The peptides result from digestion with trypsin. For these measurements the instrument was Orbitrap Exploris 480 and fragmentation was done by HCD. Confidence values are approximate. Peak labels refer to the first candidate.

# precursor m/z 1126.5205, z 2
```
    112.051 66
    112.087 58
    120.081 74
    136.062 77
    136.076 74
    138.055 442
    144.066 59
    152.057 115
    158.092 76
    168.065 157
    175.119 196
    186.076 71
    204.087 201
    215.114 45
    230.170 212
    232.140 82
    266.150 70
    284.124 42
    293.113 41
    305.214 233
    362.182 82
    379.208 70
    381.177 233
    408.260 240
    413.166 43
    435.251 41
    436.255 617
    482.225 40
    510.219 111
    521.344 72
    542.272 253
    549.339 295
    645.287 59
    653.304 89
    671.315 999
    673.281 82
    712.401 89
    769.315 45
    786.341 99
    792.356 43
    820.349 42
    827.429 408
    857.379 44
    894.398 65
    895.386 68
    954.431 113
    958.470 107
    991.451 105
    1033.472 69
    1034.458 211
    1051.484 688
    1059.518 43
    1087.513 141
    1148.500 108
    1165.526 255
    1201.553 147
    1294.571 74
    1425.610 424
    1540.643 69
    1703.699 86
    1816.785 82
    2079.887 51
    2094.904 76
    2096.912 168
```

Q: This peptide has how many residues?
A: 16 residues.

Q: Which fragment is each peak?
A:
y1 175.119
y2 232.140
y3 379.208
y4 542.272
y5 671.315
y6 786.341
y7 857.379
y8 954.431
y9 1051.484
y10 1165.526
y11 1294.571
y12 1425.610
y13 1540.643
y14 1703.699
y15 1816.785
b1 436.255
b2 549.339
b3 712.401
b4 827.429
b5 958.470
b6 1087.513
b7 1201.553
y1-NH3 158.092
y2-NH3 215.114
y3-NH3 362.182
y5-H2O 653.304
y6-NH3 769.315
y9-H2O 1033.472
y9-NH3 1034.458
y10-NH3 1148.500
a1 408.260
a2 521.344
a6 1059.518
int PPA 266.150
int PAD 284.124
int EY 293.113
int PPAD 381.177
int PADE 413.166
int PPADE 510.219
int PPADEY 673.281
R-NH3 immonium 112.087
F immonium 120.081
Y immonium 136.076
cleaved tag 305.214

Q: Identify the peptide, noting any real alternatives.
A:
1. (+304.21)-MLYDMENPPADEYFGR: near certain